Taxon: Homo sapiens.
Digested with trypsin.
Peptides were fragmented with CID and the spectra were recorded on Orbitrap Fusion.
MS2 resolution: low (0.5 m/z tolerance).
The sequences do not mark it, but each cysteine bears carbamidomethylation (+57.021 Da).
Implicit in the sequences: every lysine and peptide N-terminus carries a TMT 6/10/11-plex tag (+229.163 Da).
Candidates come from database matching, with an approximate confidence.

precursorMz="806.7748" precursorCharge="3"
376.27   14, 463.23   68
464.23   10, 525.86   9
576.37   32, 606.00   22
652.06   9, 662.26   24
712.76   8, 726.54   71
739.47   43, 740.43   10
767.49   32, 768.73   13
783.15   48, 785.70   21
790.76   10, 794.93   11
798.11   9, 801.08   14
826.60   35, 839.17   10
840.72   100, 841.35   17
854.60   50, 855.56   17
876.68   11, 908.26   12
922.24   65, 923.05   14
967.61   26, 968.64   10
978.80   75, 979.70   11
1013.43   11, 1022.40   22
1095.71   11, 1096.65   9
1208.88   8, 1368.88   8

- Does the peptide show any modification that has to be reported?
  Negative.

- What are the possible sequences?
  IWTHPWCLQLDYISK (confident, 99%)

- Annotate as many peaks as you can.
  376.27 -> y1, 463.23 -> y2, 576.37 -> y3, 739.47 -> y4, 854.60 -> y5, 967.61 -> y6, 1095.71 -> y7, 1368.88 -> y9, 826.60 -> y11^2, 767.49 -> b4, 525.86 -> b6^2, 606.00 -> b7^2, 662.26 -> b8^2, 726.54 -> b9^2, 783.15 -> b10^2, 840.72 -> b11^2, 922.24 -> b12^2, 978.80 -> b13^2, 1022.40 -> b14^2, 801.08 -> precursor-H2O^3, 464.23 -> y2 13C, 740.43 -> y4 13C, 855.56 -> y5 13C, 968.64 -> y6 13C, 1096.65 -> y7 13C

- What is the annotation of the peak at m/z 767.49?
  m/z 767.49 is due to b4, that is, the first 4 residues (IWTH), charge 1+.

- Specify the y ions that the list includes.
  y1, y2, y3, y4, y5, y6, y7, y9 and y11.

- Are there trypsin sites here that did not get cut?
  None were missed.